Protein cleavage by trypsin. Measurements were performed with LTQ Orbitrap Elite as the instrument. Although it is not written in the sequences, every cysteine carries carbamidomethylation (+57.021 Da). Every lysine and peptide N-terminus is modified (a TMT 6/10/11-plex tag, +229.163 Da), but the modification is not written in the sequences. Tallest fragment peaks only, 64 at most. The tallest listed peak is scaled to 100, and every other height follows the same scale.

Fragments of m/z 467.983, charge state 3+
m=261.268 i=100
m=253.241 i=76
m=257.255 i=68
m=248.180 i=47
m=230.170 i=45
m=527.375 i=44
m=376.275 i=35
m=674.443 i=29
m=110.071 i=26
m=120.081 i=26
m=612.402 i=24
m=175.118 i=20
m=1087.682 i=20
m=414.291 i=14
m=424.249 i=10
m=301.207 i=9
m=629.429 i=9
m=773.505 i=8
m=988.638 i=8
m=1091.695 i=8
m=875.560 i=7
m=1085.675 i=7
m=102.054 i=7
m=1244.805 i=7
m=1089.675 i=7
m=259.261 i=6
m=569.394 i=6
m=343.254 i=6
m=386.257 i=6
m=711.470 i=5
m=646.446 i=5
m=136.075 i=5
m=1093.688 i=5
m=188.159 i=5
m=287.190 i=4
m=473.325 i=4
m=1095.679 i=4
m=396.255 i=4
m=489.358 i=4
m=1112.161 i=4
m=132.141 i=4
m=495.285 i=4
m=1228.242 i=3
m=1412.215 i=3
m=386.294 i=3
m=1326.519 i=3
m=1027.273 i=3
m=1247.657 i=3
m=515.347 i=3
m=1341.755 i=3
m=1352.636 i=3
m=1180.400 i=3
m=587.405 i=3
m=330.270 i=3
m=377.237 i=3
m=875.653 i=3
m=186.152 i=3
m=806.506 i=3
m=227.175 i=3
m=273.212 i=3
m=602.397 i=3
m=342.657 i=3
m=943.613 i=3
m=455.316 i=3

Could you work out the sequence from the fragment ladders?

For precursor m/z 467.983 and charge 3+: neutral mass 1400.927 Da.

Reading from the C-terminal end, the y series starts at water plus a proton (19.018):
y1 175.118: +156.100 = R
y3 629.429: +454.311 = perhaps K(+229.16) + P (order unknown)
y5 875.560: +246.131 = perhaps F + V (order unknown)
Delta (MH+ - last y): 526.37 = a gap, left open

b series read N-terminus first; origin at a proton (1.007):
b1 301.207: +300.200 = A with the terminal +229.16
b2 414.291: +113.084 = L/I
b3 527.375: +113.084 = L/I
b4 674.443: +147.068 = F
b5 773.505: +99.062 = V
The last b ion falls 610.42 short of MH+ minus water, which corresponds to a gap, left open

The steps fix ALLFV<gap 454.311>R, where a mass stands for residues that they leave open. Leu and Ile weigh the same, so both are written L.

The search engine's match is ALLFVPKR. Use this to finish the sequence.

PK[TMT6plex] accounts for the 454.311 gap (calc. 454.311).
Peptide mass: 1400.927 Da (calculated).

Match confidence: confident, 98%
Fragment ions:
imm F: 120.081
y1: 175.118
tag ion: 230.170
a1: 273.212
b1: 301.207
a2: 386.294
b2: 414.291
y2-NH3: 515.347
b3: 527.375
y3-NH3: 612.402
y3: 629.429
a4: 646.446
b4: 674.443
y4-NH3: 711.470
b5: 773.505
y5: 875.560